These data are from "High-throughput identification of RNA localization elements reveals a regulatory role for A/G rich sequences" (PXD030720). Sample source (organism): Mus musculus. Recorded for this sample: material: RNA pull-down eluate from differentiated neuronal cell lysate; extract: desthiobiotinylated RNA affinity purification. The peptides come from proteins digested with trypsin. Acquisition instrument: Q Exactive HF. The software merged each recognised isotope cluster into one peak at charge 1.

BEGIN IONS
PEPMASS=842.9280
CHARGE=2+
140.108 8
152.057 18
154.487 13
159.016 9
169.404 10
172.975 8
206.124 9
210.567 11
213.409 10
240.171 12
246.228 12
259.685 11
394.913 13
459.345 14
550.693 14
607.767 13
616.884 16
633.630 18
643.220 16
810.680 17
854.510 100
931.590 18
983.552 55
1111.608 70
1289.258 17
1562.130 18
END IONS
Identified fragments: 854.510 (y_7+) | 983.552 (y_8+) | 1111.608 (y_9+)
Leading candidate: NGDTSVQEPLLNLER 60%
Observed mass: 1683.841 Da